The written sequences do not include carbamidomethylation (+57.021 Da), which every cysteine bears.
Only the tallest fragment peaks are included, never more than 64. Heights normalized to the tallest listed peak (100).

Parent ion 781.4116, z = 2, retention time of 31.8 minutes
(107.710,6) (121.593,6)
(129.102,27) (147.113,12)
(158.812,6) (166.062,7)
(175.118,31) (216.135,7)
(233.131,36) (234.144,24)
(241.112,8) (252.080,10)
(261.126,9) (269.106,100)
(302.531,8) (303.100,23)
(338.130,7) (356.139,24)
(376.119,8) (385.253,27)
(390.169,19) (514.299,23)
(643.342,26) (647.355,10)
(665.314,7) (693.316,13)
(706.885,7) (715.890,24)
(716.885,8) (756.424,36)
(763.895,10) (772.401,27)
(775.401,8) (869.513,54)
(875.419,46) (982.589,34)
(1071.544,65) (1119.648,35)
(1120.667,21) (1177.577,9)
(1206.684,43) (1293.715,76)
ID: MHSSHLLLEEPIR
Conf.: 99%
Elemental formula: C68H112N20O20S | Theoretical neutral mass: 1560.8082 Da | Precursor mass error: +0.3 ppm | Matched intensity: 63% | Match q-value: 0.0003 | Precursor neutral mass: 1560.809 Da | Residues whose order the peaks leave open: P11-I12
Ion assignments:
175.118  y1 +R
385.253  y3 +PI
514.299  y4 +E
643.342  y5 +E
756.424  y6 +L
869.513  y7 +L
982.589  y8 +L
1119.648  y9 +H
1206.684  y10 +S
1293.715  y11 +S
647.355  y11++
715.890  y12++ +H
269.106  b2 +MH
356.139  b3 +S
693.316  b6 +SHL
1177.577  b10
706.885  y12-H2O++
338.130  b3-H2O
241.112  a2
665.314  a6
772.401  p-H2O++

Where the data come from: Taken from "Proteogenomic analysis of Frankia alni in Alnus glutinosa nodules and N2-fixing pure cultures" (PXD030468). Recorded for this sample: organism: Frankia alni; strain: ACN14a. Cleaved with trypsin. Measured on Q Exactive HF.